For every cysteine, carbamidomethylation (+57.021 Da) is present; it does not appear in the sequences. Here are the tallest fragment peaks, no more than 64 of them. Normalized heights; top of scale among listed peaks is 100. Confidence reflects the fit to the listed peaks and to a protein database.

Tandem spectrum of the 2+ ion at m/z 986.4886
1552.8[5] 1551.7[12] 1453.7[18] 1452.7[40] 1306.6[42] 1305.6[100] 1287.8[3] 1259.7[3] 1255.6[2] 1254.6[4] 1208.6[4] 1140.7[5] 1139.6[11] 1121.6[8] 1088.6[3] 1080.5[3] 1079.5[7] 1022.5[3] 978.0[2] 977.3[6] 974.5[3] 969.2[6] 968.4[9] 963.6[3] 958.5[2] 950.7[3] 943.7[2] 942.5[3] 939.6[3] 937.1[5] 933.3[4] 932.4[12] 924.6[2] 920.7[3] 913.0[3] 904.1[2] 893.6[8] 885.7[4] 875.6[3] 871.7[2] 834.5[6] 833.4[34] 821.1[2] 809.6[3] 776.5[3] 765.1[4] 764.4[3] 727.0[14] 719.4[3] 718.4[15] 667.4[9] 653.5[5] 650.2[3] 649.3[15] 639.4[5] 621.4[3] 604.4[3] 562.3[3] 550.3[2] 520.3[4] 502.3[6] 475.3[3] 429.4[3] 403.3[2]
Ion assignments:
562.3: y4
718.4: y6 +GV
833.4: y7 +N[Deamidated]
932.4: y8 +V
1079.5: y9 +F
1208.6: y10 +E
1305.6: y11 +P
653.5: y11++
1452.7: y12 +F
727.0: y12++
1551.7: y13 +V
776.5: y13++
520.3: b5
667.4: b6 +F
764.4: b7 +P
893.6: b8 +E
1139.6: b10 +FV
1254.6: b11 +N[Deamidated]
403.3: b4-H2O
502.3: b5-H2O
649.3: b6-H2O
1022.5: b9-H2O
1121.6: b10-H2O
639.4: a6
650.2: b6-H2O isotope
719.4: y6 isotope
834.5: y7 isotope
933.3: y8 isotope
1080.5: y9 isotope
1140.7: b10 isotope
1255.6: b11 isotope
1306.6: y11 isotope
1453.7: y12 isotope
1552.8: y13 isotope
Top hit: YGSIVFPEFVN[Deamidated]GVNCLR (high, 99%)
Modified residues: deamidation on N11
Molecular formula: C90H134N22O26S
Monoisotopic mass: 1970.9560 Da
Matched intensity: 81%
Measured neutral mass: 1970.963 Da
Stretches of unproven order: Y1-I4, G12-V13, N14-R17

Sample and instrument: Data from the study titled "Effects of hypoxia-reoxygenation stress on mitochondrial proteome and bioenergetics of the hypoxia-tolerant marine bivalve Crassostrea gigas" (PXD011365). The origin of the sample is Magallana gigas. Peptides were generated by digestion with trypsin. Fragment masses are of low resolution, good to about 0.5 m/z.